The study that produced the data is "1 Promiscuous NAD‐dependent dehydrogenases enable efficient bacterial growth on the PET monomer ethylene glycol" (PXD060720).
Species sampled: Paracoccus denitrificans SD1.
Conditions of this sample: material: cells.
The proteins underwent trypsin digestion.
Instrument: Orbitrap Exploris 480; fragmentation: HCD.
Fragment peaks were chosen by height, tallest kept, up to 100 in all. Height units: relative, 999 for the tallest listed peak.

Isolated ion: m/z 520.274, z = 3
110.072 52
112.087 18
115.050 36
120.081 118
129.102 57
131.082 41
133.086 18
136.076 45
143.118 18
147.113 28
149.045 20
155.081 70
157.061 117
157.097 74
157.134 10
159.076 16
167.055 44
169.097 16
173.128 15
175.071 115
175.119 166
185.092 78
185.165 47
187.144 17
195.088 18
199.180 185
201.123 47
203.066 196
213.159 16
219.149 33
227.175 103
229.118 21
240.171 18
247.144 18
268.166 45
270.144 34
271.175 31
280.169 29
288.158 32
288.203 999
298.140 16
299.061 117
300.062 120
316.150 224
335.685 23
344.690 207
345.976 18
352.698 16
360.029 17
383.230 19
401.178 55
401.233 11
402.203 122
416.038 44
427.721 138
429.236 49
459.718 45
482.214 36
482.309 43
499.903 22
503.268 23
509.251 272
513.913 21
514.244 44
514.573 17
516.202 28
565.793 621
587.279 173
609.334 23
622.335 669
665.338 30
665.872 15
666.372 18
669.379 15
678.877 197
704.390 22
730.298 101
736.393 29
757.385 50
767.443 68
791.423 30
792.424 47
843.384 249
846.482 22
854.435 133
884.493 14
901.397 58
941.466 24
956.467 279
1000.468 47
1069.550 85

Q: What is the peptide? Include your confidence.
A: SDILIVDDERDIR - 0.99

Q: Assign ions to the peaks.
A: [(175.119, "y1"), (288.203, "y2"), (280.169, "y4²⁺"), (344.690, "y5²⁺"), (402.203, "y6²⁺"), (459.718, "y7²⁺"), (509.251, "y8²⁺"), (565.793, "y9²⁺"), (622.335, "y10²⁺"), (678.877, "y11²⁺"), (736.393, "y12²⁺"), (203.066, "b2"), (316.150, "b3"), (429.236, "b4"), (271.175, "y2-NH3"), (335.685, "y5-H2O²⁺"), (901.397, "y7-NH3"), (298.140, "b3-H2O"), (175.071, "a2"), (288.158, "a3"), (185.165, "internal IV-CO"), (199.180, "internal IL-CO"), (201.123, "internal DI-CO"), (213.159, "internal IV"), (227.175, "internal IL"), (229.118, "internal DI"), (401.178, "internal DER"), (516.202, "internal DDER"), (112.087, "imm R-NH3")]

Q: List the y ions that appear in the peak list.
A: y1, y2, y4, y5, y6, y7, y8, y9, y10, y11 and y12.

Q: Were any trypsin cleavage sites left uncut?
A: 1, after R10.

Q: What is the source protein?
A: Nif-specific regulatory protein (Pden_4127, A1B9J7), residues 2 to 14.